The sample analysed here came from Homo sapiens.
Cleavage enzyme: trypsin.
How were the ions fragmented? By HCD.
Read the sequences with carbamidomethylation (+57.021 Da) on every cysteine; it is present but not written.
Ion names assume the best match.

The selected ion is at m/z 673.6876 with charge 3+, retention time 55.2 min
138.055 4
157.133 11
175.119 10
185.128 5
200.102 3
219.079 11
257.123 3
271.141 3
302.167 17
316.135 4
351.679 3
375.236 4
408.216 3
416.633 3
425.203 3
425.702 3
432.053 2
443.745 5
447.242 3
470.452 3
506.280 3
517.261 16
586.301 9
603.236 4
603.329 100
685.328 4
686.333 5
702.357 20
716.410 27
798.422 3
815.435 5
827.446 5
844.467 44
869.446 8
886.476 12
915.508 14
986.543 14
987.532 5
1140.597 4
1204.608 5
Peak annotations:
y1	175.119
y3	375.236
y4	506.280
y5	603.329
y5++	302.167
y6	716.410
y7	844.467
y8	915.508
y9	986.543
y11	1204.608
b2	185.128
b6	702.357
b7	815.435
b8	886.476
y5-NH3	586.301
y7-NH3	827.446
b6-NH3	685.328
b7-NH3	798.422
b8-NH3	869.446
a2	157.133
internal-AQ	200.102
internal-AM[Oxidation]	219.079
internal-QQ	257.123
internal-AAQ	271.141
internal-PMS	316.135
Best hit: ALQQNFLAM[Oxidation]AAQLPMSIR
Assignment confidence: 99%
Calculated mass: 2018.0441 Da
Share of listed intensity explained: 84%
Backbone bonds with an ion: 12 of 17
Protein match: AT-rich interactive domain-containing protein 3A (ARID3A, Q99856)
Location: 477-494
Species: Homo sapiens
Precursor neutral mass: 2018.041 Da
Residues the ladder does not order: A1-L2, Q3-F6, S16-I17